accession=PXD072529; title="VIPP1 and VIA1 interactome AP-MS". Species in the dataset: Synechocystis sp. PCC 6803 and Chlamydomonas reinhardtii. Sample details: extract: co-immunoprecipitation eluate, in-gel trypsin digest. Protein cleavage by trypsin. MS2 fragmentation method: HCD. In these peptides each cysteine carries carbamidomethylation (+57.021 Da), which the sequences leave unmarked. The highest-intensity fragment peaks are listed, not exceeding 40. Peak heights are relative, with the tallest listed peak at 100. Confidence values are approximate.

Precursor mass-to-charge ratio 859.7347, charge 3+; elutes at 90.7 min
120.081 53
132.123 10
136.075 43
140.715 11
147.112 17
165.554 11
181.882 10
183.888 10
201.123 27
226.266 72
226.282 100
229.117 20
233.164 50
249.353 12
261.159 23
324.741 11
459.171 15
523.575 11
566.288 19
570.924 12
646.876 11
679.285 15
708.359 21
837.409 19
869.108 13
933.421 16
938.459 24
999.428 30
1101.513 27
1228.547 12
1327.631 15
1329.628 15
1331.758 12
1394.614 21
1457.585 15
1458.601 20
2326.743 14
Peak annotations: 120.081 = imm(F), 136.075 = imm(Y), 147.112 = y1+, 201.123 = a2+, 229.117 = b2+, 566.288 = y6+, 708.359 = y8+, 837.409 = y9+, 938.459 = y10+, 1101.513 = y11+, 1327.631 = y13+, 1329.628 = b12-H2O+
Putative peptide: EVYEGEVTELTPEYTEAAGTGFGK (0.90)
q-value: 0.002
From protein: RuvB-like helicase (CHLRE_09g414050v5, A8J4W8)
Protein's organism: Chlamydomonas reinhardtii
Order taken from the database: E1-V2, Y3-T11, P12-E13, G19-G23